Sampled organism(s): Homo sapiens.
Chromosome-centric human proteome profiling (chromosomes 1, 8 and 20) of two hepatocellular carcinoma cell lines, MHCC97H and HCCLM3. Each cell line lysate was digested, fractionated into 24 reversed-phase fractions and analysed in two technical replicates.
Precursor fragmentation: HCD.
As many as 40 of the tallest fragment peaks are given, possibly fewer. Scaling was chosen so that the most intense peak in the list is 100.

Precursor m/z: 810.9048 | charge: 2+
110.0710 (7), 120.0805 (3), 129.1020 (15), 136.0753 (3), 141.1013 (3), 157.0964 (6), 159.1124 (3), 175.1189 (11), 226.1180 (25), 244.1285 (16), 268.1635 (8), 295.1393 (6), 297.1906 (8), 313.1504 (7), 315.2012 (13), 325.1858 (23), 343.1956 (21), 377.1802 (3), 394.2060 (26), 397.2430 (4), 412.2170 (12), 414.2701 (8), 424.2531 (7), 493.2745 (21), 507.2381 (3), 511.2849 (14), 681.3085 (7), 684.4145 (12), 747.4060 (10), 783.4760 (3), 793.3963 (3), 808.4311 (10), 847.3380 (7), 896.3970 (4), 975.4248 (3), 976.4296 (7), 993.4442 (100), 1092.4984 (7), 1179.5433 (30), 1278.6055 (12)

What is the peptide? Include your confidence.
1. VGSVVSVPSQSSASSDK (0.99)

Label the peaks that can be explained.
{"129.1020": "a2", "157.0964": "b2", "226.1180": "b3-H2O", "244.1285": "b3", "295.1393": "int. PSQ-H2O", "313.1504": "int. PSQ", "315.2012": "a4", "325.1858": "b4-H2O", "343.1956": "b4", "412.2170": "int. VPSQ", "424.2531": "b5-H2O", "507.2381": "y5", "511.2849": "b6-H2O", "681.3085": "y7", "896.3970": "y9", "975.4248": "y10-H2O", "993.4442": "y10", "1179.5433": "y12", "1278.6055": "y13"}

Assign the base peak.
m/z: 993.4442 | Ion: y10 | Description: the last 10 residues (PSQSSASSDK), charge 1+

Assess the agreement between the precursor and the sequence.
Calculated m/z 810.9074 implies an error of -3.2 ppm.